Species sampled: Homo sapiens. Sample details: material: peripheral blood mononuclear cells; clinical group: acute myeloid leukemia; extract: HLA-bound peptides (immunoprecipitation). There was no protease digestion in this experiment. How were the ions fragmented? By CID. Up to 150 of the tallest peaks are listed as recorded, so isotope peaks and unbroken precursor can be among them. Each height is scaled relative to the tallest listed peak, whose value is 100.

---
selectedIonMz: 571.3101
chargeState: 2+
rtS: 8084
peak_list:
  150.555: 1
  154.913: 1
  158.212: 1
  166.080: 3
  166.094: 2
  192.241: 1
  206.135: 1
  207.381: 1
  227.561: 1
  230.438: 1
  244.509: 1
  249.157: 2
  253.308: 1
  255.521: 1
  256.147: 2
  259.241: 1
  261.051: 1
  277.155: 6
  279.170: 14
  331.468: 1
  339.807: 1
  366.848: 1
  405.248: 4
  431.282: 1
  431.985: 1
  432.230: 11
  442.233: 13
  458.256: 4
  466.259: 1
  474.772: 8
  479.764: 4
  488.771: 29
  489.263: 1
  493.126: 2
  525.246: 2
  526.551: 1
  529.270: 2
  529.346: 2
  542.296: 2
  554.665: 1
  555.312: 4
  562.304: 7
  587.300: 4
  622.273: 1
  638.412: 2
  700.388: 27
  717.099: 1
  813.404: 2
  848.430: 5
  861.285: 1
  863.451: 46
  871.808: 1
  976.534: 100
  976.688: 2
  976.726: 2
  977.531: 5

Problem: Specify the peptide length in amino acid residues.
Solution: 9 amino acid residues.

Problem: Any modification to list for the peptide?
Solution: The answer is no.

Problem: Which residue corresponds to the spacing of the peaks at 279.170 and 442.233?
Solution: Observed 163.063, residue mass 163.063, matched to tyrosine (Y).

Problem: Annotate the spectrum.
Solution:
  976.534 b8
  863.451 b7
  488.771 b8++
  700.388 b6
  279.170 y2
  442.233 y3
  432.230 b7++
  562.304 precursor-H2O++
  277.155 int IY
  977.531 b8 iso1
  587.300 b5
  458.256 b4
  555.312 y4
  479.764 b8-H2O++
  813.404 y6
  249.157 int IY-CO

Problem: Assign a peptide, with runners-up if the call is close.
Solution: KSLEEIYLF
Confidence in the match: very high
Other possibilities: n/a

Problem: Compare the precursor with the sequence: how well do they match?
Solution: The calculated m/z comes out at 571.3106, for an error of -0.9 ppm.